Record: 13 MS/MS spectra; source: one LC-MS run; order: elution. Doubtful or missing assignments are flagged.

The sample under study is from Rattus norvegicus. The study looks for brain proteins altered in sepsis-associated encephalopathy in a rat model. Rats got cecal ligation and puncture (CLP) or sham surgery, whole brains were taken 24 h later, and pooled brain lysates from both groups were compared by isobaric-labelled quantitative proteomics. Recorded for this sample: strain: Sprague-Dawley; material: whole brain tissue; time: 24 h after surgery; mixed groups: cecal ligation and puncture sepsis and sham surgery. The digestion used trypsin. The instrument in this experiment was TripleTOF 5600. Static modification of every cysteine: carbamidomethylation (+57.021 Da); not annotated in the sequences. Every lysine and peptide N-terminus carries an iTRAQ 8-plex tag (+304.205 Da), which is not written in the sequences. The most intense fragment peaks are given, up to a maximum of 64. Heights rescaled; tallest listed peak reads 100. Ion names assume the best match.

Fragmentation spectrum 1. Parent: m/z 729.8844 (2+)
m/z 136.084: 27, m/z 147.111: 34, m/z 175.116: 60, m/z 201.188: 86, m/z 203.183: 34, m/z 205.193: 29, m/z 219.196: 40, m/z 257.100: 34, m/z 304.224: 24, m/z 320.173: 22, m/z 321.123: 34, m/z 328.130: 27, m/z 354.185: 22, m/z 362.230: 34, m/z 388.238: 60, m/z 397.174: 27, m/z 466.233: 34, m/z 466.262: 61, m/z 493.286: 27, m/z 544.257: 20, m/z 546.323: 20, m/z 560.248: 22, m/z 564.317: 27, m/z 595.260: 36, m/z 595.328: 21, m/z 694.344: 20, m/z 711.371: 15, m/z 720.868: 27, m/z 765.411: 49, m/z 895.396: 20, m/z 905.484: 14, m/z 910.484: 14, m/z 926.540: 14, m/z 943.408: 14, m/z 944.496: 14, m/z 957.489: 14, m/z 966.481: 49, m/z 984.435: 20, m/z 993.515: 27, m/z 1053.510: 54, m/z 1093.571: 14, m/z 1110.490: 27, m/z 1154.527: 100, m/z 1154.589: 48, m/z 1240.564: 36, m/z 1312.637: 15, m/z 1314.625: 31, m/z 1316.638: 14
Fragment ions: 175.116 (y1 +R) | 466.233 (y3 +QY) | 694.344 (y5 +VE) | 966.481 (y8 +ASN) | 1053.510 (y9 +S) | 493.286 (b2 +TS) | 564.317 (b3 +A) | 765.411 (b5 +SN) | 993.515 (b7 +VE) | 546.323 (b3-H2O) | 720.868 (prec-H2O++)
Call: TSASNVEQYR
Match confidence: high, 99%

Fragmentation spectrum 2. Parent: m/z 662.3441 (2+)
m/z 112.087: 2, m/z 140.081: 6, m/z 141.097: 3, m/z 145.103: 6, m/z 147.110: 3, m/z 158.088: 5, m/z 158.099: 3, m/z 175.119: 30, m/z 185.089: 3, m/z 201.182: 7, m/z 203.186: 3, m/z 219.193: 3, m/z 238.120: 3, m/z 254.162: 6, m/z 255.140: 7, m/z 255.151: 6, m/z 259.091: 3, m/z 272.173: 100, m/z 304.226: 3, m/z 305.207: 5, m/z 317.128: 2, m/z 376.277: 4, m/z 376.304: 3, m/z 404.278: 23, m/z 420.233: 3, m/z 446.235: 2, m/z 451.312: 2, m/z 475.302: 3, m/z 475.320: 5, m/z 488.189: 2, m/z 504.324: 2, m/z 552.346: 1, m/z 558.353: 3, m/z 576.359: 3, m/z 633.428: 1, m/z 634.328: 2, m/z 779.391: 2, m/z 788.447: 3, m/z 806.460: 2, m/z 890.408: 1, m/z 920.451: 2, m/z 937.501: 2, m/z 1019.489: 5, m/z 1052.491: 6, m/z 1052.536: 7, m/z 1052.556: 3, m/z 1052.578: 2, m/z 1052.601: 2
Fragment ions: 175.119 (y1 +R) | 272.173 (y2 +P) | 404.278 (b1 +V) | 475.320 (b2 +A) | 576.359 (b3 +T) | 806.460 (b5 +TE) | 937.501 (b6 +M) | 1052.536 (b7 +D) | 254.162 (y2-H2O) | 558.353 (b3-H2O) | 788.447 (b5-H2O) | 112.087 (imm(R-NH3))
Call: VATTEMDPR
Match confidence: high, 99%

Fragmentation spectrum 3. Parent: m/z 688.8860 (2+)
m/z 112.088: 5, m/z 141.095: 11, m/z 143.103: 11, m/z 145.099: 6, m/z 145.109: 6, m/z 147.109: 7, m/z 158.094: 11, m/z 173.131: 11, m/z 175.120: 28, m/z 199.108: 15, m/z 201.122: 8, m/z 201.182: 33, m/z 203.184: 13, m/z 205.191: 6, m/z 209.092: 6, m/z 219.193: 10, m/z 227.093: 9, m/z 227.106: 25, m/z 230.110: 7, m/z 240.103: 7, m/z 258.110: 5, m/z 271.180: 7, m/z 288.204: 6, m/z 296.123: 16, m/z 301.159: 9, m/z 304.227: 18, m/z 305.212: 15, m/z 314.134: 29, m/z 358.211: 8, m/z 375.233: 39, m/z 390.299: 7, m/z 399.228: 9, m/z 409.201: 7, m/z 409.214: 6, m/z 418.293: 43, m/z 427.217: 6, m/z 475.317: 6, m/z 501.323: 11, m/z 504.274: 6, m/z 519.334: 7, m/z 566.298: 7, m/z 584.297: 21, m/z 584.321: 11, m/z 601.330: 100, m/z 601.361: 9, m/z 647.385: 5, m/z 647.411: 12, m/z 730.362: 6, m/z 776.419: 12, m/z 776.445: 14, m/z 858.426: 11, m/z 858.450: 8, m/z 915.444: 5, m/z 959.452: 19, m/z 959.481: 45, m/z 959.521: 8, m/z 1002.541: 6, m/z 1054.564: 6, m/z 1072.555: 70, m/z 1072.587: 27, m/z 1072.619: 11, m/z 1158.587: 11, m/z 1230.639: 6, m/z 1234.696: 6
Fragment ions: 175.120 (y1 +R) | 288.204 (y2 +I) | 375.233 (y3 +S) | 504.274 (y4 +E) | 601.330 (y5 +P) | 730.362 (y6 +E) | 858.426 (y7 +Q) | 959.481 (y8 +T) | 418.293 (b1 +L) | 647.411 (b3 +TQ) | 776.445 (b4 +E) | 1002.541 (b6 +PE) | 158.094 (y1-NH3) | 271.180 (y2-NH3) | 358.211 (y3-NH3) | 584.297 (y5-NH3) | 1072.555 (b7-NH3) | 390.299 (a1) | 201.122 (internal SI) | 258.110 (internal QE) | 296.123 (internal PES-H2O) | 314.134 (internal PES) | 427.217 (internal PESI) | 112.088 (imm(R-NH3)) | 305.212 (whole tag)
Call: LTQEPESIR
Match confidence: high, 99%

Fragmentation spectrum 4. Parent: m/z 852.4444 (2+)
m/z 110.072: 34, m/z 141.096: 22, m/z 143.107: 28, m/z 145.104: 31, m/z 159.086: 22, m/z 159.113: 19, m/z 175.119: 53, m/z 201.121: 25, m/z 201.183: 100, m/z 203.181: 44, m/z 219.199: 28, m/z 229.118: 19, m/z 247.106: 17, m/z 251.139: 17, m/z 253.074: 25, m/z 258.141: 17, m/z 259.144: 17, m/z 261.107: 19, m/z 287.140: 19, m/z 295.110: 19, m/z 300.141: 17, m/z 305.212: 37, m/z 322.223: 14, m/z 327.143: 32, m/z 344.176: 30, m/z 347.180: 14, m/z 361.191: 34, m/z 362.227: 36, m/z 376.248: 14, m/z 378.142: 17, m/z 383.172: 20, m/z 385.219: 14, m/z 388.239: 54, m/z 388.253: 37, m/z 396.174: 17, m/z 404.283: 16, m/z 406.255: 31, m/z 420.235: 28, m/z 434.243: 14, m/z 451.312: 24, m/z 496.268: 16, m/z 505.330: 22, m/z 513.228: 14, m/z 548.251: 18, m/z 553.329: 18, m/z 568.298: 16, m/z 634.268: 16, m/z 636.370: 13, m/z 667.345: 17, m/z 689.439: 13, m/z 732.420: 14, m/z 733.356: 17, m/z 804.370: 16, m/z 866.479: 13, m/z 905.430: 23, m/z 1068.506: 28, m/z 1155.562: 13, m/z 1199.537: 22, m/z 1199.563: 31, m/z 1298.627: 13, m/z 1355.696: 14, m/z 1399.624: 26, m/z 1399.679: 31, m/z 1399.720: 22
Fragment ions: 175.119 (y1 +R) | 361.191 (y2 +W) | 733.356 (y6) | 905.430 (y8 +TA) | 1068.506 (y9 +Y) | 1199.563 (y10 +M) | 1298.627 (y11 +V) | 406.255 (b1 +T) | 505.330 (b2 +V) | 636.370 (b3 +M) | 344.176 (y2-NH3) | 305.212 (whole tag)
Call: TVMYTAVGSEWR
Match confidence: high, 99%

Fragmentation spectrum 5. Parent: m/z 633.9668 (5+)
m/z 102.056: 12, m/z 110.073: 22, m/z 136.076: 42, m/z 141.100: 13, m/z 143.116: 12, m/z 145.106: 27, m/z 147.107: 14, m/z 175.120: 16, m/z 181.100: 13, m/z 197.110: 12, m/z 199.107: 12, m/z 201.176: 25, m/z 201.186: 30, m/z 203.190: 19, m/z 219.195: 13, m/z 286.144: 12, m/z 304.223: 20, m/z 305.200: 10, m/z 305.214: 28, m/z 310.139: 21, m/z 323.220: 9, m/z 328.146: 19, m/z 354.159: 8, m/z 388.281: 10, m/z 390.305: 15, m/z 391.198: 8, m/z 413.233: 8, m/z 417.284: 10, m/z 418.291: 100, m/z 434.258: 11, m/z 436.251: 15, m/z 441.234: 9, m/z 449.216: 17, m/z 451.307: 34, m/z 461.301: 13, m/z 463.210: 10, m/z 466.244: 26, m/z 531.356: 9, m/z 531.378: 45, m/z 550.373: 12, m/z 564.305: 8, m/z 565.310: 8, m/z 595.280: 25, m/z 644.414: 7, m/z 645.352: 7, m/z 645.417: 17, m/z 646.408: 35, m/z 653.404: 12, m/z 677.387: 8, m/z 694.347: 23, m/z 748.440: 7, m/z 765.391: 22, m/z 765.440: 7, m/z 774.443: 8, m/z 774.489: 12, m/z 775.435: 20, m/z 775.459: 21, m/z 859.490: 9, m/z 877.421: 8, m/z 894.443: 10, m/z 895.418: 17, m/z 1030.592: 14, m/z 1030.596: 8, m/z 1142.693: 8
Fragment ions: 774.489 (y4) | 1030.596 (y7 +GAQ) | 418.291 (b1 +I) | 531.378 (b2 +I) | 645.417 (b3 +N) | 644.414 (b6-H2O++) | 390.305 (a1) | 310.139 (internal PTE-H2O) | 328.146 (internal PTE) | 391.198 (internal IYN) | 441.234 (internal PTEI) | 775.459 (internal NEVK) | 110.073 (imm(H)) | 136.076 (imm(Y))
Call: IINEVKPTEIYNLGAQSHVK
Match confidence: fairly high, 90%

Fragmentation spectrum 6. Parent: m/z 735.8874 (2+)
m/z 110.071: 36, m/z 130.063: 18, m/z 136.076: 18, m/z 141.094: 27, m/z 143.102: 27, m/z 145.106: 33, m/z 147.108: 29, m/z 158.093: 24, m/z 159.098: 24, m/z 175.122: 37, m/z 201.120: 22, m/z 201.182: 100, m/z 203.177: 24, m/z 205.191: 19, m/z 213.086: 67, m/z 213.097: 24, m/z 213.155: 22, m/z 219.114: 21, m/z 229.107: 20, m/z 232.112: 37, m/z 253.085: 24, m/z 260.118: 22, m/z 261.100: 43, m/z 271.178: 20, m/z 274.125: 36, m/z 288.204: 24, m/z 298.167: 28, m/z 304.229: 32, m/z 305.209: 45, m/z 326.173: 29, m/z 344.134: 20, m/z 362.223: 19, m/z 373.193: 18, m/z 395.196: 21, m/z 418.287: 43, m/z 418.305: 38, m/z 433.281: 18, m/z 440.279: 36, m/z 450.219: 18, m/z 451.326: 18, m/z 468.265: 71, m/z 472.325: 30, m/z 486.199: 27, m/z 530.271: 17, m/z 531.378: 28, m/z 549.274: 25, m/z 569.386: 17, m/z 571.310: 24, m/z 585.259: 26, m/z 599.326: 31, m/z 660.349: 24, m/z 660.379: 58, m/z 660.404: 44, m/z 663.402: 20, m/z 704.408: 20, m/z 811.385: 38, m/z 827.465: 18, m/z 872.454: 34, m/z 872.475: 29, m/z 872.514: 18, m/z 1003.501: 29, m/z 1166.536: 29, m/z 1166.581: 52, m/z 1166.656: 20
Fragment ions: 175.122 (y1 +R) | 288.204 (y2 +I) | 660.379 (y5 +ICV) | 872.475 (y7 +PD) | 1003.501 (y8 +M) | 599.326 (b2 +YM) | 811.385 (b4 +PD) | 158.093 (y1-NH3) | 271.178 (y2-NH3) | 530.271 (y4-NH3) | 440.279 (a1) | 571.310 (a2) | 326.173 (internal PDI) | 373.193 (internal ICV) | 486.199 (internal PDIC) | 136.076 (imm(Y))
Call: YMPDICVIR
Match confidence: high, 99%

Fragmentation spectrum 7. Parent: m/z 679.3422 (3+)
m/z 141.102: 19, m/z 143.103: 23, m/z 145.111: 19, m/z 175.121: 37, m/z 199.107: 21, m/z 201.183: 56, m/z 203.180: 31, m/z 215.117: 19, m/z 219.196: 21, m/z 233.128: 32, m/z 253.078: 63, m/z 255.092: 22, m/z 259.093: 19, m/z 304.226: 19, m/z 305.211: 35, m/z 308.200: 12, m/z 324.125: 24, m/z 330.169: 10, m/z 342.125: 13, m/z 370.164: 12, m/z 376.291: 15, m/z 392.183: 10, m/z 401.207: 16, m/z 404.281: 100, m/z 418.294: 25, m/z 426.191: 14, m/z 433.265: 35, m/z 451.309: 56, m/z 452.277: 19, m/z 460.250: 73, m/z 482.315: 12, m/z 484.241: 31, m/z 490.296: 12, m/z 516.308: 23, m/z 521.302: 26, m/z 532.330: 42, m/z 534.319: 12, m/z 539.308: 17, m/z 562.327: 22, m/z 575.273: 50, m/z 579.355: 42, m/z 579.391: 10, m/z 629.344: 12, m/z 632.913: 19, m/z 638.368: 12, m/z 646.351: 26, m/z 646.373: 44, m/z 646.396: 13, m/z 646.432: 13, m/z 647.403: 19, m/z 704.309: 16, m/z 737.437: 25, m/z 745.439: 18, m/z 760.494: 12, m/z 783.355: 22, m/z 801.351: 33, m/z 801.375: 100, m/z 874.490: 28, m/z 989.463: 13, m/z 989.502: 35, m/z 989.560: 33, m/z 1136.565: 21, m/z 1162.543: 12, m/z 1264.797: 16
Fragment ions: 175.121 (y1 +R) | 460.250 (y4 +GLD) | 575.273 (y5 +D) | 704.309 (y6 +E) | 801.375 (y7 +P) | 1162.543 (y10 +DFV) | 404.281 (b1 +V) | 532.330 (b2 +Q) | 646.373 (b3 +N) | 745.439 (b4 +V) | 874.490 (b5 +E) | 989.502 (b6 +D) | 1136.565 (b7 +F) | 783.355 (y7-H2O) | 392.183 (y7-H2O++) | 629.344 (b3-NH3) | 376.291 (a1) | 342.125 (internal PED) | 305.211 (whole tag)
Call: VQNVEDFVPEDGLDR
Match confidence: high, 99%

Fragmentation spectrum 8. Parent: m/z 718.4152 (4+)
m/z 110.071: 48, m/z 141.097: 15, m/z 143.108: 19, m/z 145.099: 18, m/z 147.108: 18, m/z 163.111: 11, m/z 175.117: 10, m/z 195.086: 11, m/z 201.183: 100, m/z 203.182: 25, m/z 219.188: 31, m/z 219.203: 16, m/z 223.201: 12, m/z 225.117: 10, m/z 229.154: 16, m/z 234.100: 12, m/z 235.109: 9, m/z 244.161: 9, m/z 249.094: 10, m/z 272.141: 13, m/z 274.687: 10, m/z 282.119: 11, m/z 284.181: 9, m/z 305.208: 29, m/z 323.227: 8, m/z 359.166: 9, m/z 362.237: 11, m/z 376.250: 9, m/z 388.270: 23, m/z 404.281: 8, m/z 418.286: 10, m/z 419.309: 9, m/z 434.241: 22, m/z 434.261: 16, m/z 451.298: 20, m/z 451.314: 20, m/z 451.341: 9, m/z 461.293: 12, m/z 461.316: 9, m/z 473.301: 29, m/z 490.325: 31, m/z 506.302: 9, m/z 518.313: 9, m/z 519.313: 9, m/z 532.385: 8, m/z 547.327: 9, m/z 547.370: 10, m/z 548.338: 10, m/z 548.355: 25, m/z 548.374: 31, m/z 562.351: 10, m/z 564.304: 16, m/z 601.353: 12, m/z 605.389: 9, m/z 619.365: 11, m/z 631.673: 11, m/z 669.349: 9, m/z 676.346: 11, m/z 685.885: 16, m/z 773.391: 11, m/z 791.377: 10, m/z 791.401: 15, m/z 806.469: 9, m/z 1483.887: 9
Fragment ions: 451.314 (y1 +K) | 548.374 (y2 +P) | 274.687 (y2++) | 434.261 (b1 +E) | 547.327 (b2 +L) | 791.401 (b4 +ED) | 685.885 (b6++ +FK) | 1483.887 (b7 +L) | 806.469 (b8++ +Q) | 631.673 (b11+++ +HGS) | 773.391 (b4-H2O) | 110.071 (imm(H)) | 305.208 (whole tag)
Call: ELEDFKLQHGSILGFPK
Match confidence: high, 99%

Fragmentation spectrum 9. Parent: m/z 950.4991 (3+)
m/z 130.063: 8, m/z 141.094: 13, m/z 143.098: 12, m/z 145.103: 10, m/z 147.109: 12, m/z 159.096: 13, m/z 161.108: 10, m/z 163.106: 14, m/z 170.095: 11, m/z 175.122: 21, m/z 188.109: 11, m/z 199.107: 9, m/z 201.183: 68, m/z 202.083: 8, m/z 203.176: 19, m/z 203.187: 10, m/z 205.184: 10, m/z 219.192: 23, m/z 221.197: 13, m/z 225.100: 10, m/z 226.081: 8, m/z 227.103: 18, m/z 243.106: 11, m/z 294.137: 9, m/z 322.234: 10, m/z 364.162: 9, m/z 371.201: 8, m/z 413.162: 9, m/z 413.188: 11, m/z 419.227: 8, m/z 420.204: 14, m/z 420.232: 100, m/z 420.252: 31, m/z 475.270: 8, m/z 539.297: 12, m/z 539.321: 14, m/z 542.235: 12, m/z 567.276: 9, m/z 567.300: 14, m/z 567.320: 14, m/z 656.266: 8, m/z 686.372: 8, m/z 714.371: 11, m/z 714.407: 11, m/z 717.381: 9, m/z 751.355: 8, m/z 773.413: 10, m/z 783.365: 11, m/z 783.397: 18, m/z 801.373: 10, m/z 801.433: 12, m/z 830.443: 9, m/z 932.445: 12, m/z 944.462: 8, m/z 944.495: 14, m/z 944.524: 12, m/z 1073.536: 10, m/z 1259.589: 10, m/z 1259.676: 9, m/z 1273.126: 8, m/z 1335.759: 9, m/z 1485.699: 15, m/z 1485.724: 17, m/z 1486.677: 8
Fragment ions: 175.122 (y1 +R) | 475.270 (y4 +SNV) | 830.443 (y7 +LNQ) | 944.495 (y8 +N) | 1073.536 (y9 +E) | 1259.589 (y10 +W) | 1485.699 (y12 +PE) | 420.232 (b1 +D) | 567.300 (b2 +F) | 714.371 (b3 +F) | 932.445 (b5 +SM) | 371.201 (y3-NH3) | 783.397 (b4-H2O) | 944.462 (b10-H2O++) | 539.321 (a2) | 686.372 (a3) | 656.266 (internal PEWEN)
Call: DFFSMKPEWENLNQSNVR
Match confidence: high, 99%

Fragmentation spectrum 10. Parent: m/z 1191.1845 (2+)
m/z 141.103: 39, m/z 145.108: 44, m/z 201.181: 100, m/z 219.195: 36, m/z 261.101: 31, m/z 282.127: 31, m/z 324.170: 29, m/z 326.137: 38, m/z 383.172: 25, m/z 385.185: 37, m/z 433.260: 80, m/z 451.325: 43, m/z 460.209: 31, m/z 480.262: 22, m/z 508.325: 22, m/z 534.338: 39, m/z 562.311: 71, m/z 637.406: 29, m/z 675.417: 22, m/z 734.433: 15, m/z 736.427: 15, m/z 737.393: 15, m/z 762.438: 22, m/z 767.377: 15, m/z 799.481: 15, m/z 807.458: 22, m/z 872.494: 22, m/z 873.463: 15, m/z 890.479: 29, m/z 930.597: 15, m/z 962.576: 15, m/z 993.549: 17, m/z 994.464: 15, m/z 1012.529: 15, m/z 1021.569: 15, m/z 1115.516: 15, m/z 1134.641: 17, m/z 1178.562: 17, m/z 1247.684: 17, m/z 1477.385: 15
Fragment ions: 451.325 (y1 +K) | 637.406 (y2 +W) | 1247.684 (y8) | 562.311 (b2 +QE) | 762.438 (b4 +LS) | 890.479 (b5 +Q) | 872.494 (b5-H2O) | 873.463 (b5-NH3) | 734.433 (a4) | 480.262 (internal PPVW)
Call: QELSQMLSETPPVWK
Match confidence: fairly high, 90%

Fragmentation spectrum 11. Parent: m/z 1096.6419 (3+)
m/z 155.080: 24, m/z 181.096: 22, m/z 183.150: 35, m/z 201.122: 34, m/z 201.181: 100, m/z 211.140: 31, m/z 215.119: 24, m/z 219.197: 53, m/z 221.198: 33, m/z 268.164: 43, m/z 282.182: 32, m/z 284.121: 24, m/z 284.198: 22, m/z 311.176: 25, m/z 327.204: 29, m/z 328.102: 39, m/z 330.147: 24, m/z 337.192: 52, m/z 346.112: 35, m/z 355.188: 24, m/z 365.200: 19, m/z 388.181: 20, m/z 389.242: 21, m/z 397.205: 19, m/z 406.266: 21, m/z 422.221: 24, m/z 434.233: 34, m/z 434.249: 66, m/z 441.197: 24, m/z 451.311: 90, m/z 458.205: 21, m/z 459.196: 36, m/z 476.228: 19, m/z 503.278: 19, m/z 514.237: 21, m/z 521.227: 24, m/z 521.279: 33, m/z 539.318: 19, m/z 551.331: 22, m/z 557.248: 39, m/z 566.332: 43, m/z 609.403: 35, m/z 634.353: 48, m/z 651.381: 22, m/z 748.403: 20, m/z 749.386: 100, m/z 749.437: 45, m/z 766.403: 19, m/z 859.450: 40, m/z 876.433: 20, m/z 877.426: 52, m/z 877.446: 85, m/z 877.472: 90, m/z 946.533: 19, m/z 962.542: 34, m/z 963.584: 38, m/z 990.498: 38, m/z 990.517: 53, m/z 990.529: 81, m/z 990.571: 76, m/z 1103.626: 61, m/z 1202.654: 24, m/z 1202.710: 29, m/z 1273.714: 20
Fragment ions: 451.311 (y1 +K) | 566.332 (y2 +D) | 963.584 (y6) | 434.249 (b1 +E) | 521.279 (b2 +S) | 634.353 (b3 +L) | 749.386 (b4 +D) | 877.446 (b5 +Q) | 990.529 (b6 +I) | 1103.626 (b7 +I) | 1273.714 (b9 +VA) | 946.533 (y6-NH3) | 503.278 (b2-H2O) | 859.450 (b5-H2O) | 268.164 (internal PGL) | 397.205 (internal DPIA) | 557.248 (internal PGLSSD)
Call: ESLDQIIVATPGLSSDPIALGVLQDK
Match confidence: fairly high, 90%

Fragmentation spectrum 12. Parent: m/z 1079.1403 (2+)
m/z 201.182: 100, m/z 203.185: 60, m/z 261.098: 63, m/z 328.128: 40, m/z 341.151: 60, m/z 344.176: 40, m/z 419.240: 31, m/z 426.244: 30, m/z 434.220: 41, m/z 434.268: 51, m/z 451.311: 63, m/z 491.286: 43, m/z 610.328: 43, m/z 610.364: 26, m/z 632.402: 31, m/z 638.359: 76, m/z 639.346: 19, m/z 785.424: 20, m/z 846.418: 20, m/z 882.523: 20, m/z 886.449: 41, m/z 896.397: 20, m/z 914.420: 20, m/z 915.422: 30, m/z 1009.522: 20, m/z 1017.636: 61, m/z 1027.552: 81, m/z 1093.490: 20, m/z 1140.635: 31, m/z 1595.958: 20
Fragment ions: 1017.636 (y6) | 434.268 (b1 +E) | 491.286 (b2 +G) | 638.359 (b3 +F) | 785.424 (b4 +F) | 1027.552 (b6 +EL) | 1140.635 (b7 +I) | 610.364 (a3) | 341.151 (internal PQD)
Call: EGFFELIPQDLIK
Match confidence: fairly high, 90%

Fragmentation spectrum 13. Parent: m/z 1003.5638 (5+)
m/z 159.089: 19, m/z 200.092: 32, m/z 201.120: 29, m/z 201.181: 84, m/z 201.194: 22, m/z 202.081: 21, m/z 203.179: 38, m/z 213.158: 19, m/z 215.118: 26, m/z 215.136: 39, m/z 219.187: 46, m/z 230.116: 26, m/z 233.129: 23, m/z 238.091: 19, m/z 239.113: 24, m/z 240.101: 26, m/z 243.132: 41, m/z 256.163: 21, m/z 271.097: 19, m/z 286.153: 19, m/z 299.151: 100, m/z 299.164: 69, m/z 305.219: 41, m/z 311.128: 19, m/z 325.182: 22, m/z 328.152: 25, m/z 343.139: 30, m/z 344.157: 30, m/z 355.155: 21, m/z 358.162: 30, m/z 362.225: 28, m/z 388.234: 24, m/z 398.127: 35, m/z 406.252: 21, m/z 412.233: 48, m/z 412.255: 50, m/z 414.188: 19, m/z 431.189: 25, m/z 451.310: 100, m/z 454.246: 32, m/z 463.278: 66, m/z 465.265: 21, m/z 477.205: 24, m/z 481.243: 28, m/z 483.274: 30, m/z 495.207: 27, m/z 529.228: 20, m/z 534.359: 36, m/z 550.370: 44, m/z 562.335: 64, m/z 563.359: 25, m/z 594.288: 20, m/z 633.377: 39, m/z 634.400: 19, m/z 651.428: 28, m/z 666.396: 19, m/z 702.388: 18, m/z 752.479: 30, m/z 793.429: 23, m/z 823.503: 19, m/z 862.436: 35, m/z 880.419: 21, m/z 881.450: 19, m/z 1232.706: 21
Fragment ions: 451.310 (y1 +K) | 651.428 (y3 +TV) | 752.479 (y4 +T) | 823.503 (y5 +A) | 412.255 (y5++) | 406.252 (b1 +T) | 463.278 (b2 +G) | 562.335 (b3 +V) | 633.377 (b4 +A) | 793.429 (b5 +C) | 634.400 (y3-NH3) | 862.436 (b6-H2O) | 534.359 (a3)
Call: TGVACSVSQAQKDELILEGNDIELVSNSAALIQQATTVK
Match confidence: low, 60%